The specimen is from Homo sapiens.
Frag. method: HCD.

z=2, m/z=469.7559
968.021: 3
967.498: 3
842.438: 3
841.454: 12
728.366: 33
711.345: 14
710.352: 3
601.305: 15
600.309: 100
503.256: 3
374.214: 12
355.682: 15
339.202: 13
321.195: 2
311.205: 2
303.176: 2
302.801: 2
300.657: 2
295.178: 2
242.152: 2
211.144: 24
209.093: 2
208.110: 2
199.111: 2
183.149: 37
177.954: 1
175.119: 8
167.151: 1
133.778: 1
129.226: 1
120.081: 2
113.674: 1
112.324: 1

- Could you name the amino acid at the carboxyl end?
  Arginine [R].

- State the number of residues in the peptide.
  It has 8 residues.

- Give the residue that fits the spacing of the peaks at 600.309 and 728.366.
  The gap equals 128.057 and corresponds to glutamine (Q), which has a residue mass of 128.059.

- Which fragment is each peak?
  175.119 -> y1, 303.176 -> y2, 374.214 -> y3, 503.256 -> y4, 600.309 -> y5, 300.657 -> y5^2+, 728.366 -> y6, 841.454 -> y7, 211.144 -> b2, 339.202 -> b3, 710.352 -> y6-18, 711.345 -> y6-17, 355.682 -> y6-18^2+, 321.195 -> b3-18, 183.149 -> a2, 311.205 -> a3, 242.152 -> internal LQ

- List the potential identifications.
  PLQPEAQR
Est. probability: 99%